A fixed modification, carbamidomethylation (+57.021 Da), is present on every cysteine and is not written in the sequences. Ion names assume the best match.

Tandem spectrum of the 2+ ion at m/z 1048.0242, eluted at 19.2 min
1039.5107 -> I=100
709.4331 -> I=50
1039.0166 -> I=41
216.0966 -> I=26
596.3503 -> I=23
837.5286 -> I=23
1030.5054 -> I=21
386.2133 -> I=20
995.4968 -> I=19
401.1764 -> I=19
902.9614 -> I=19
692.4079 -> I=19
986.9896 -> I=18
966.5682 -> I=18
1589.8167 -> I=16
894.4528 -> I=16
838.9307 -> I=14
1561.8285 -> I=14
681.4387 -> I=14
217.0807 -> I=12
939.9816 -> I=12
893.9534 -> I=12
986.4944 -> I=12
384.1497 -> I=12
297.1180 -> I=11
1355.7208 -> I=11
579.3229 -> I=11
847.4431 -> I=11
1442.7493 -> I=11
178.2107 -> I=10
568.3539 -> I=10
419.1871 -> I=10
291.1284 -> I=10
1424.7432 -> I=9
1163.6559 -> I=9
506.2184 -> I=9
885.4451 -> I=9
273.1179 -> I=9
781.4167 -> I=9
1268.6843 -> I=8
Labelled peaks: 291.1284: y3+, 419.1871: y4+, 506.2184: y5+, 386.2133: b3+, 596.3503: b5+, 709.4331: b6+, 837.5286: b7+, 966.5682: b8+, 1268.6843: b11+, 1355.7208: b12+, 1442.7493: b13+, 1589.8167: b14+, 838.9307: b15++, 902.9614: b16++, 995.4968: b18++, 216.0966: y2-H2O+, 217.0807: y2-NH3+, 273.1179: y3-H2O+, 401.1764: y4-H2O+, 579.3229: b5-NH3+, 692.4079: b6-NH3+, 1163.6559: b10-H2O+, 1424.7432: b13-H2O+, 893.9534: b16-H2O++, 894.4528: b16-NH3++, 986.4944: b18-H2O++, 986.9896: b18-NH3++, 568.3539: a5+, 681.4387: a6+, 1561.8285: a14+, 1039.0166: precursor-H2O++, 1039.5107: precursor-NH3++
Matches:
- QTRPILKEQSSSSFSQGQS (confident)
Elemental formula: C87H143N27O33; Monoisotopic mass: 2094.0342 Da; Matched intensity: 87%; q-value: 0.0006; Protein match: Keratin, type I cytoskeletal 16 (KRT16, P08779); Measured neutral mass: 2094.034 Da

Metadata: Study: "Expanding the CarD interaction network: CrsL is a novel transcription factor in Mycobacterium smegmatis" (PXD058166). Taxon: Mycolicibacterium smegmatis. Recorded for this sample: material: cells; genotype: CarD-FLAG; treatment: anhydrotetracycline induction; dose: 1 ng/mL anhydrotetracycline; time: exponential phase (6 h); medium: Middlebrook 7H9 with 0.2% glycerol and 0.05% Tween 80; extract: anti-FLAG immunoprecipitation eluate. Protease for the digest: trypsin. Data were collected with HCD fragmentation on Orbitrap Fusion Lumos.